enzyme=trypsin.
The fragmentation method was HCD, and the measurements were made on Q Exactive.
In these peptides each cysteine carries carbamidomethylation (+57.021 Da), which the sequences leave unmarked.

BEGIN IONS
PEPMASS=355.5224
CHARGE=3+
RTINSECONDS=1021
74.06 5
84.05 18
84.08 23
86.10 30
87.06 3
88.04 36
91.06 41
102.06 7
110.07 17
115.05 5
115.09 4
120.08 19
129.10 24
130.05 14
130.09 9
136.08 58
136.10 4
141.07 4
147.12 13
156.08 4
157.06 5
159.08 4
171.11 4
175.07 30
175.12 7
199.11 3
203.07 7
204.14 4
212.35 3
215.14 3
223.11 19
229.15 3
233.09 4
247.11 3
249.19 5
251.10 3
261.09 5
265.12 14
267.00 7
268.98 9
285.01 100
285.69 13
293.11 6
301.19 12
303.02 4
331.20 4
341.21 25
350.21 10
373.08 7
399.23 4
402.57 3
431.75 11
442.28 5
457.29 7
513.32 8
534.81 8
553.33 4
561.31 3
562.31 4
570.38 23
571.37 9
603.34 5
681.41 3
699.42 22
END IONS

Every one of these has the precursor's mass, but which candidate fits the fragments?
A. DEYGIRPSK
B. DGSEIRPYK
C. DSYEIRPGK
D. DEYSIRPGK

Best fit: C
Matched b and y ion counts: 3 for A, 2 for B, 11 for C and 8 for D.

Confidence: almost certain
Fragment ions:
136.08: Imm-Y
88.04: a1+
175.07: a2+
86.10: Imm-L/I
341.21: y6-H2O++
129.10: y1-H2O+
84.08: Imm-K-NH3
570.38: y5+
699.42: y6+
84.05: Imm-E-H2O
285.69: y5++
147.12: y1+
301.19: y3+
431.75: y7++
350.21: y6++
130.09: y1-NH3+
457.29: y4+
102.06: Imm-E
203.07: b2+
74.06: y1++
204.14: y2+
681.41: y6-H2O+
229.15: y4++